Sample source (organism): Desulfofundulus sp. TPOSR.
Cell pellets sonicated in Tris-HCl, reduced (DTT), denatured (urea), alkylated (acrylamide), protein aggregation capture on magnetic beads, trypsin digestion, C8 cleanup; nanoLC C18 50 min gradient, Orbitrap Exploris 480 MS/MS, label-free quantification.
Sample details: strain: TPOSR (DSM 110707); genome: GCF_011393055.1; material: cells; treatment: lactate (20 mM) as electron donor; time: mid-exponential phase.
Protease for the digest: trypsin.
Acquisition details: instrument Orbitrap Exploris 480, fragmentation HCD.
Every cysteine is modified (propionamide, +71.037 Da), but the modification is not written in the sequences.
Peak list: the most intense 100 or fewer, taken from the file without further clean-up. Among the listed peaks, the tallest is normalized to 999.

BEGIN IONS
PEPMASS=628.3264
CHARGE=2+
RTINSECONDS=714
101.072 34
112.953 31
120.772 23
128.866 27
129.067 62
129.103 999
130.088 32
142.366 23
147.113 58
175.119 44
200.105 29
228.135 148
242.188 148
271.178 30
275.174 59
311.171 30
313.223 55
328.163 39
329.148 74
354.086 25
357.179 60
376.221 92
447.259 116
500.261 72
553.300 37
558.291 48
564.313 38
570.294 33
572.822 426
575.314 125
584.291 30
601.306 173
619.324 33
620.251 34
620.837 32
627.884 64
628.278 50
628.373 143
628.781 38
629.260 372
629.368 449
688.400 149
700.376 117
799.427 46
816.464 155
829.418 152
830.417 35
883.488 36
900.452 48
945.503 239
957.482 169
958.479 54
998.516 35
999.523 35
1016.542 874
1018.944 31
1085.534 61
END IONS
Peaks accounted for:
601.31  y6
957.48  y10
829.42  y8
228.14  b3
700.38  y7
500.26  y5
1085.53  y12
958.48  y10 13C
900.45  y9
175.12  y1
830.42  y8 13C
619.32  parent-H2O 2+
Match: VAGAGAEVTGGNPR, probability 99%
Precursor error: +5.2 ppm | Backbone bonds with an ion: 9 of 13 | Specificity: one end was not made by the enzyme | Residues whose order the peaks leave open: V1-A2, G10-P13